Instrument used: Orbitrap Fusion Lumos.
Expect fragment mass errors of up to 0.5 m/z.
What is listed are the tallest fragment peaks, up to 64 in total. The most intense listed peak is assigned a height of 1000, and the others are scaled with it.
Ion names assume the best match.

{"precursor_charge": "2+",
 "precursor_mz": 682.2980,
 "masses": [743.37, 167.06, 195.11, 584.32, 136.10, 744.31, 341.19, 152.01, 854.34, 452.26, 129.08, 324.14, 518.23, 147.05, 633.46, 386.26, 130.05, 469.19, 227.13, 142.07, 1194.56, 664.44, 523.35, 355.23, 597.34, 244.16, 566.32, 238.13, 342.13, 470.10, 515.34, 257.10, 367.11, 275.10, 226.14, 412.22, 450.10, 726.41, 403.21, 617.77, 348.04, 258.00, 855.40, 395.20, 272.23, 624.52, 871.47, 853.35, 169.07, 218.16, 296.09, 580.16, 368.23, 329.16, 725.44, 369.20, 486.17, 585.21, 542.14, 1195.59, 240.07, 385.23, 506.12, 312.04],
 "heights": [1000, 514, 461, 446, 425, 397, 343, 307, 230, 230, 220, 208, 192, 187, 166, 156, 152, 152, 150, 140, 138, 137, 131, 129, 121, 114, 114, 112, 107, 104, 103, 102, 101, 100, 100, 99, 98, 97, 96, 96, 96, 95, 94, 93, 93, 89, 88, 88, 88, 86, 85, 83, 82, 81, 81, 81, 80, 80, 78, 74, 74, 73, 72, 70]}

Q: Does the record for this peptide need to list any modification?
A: The answer is yes: phosphorylation on S2.

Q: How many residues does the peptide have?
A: A total of 11 residues.

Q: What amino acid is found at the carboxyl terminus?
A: Lysine, i.e. K.

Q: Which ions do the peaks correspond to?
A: 147.05: y1, 275.10: y2, 403.21: y3, 518.23: y4, 743.37: y6, 871.47: y7, 129.08: y1-H2O, 257.10: y2-H2O, 385.23: y3-H2O, 386.26: y3-NH3, 726.41: y6-NH3, 853.35: y7-H2O, 854.34: y7-NH3, 169.07: b2-H3PO4, 395.20: b4-H3PO4, 523.35: b5-H3PO4, 633.46: parent-H3PO4 2+, 744.31: y6 isotope, 855.40: y7-NH3 isotope

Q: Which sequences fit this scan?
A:
  VS[Phospho]PEQPQDQQK - confident, 99%

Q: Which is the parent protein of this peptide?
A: Protein piccolo (Pclo, Q9QYX7), residues 1377 to 1387.

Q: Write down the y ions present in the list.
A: y1, y2, y3, y4, y6 and y7.

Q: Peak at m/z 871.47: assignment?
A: m/z 871.47 is due to y7, that is, the last 7 residues (QPQDQQK), charge 1+.

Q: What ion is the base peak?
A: The m/z 743.37 peak is y6, meaning the last 6 residues (PQDQQK), charge 1+.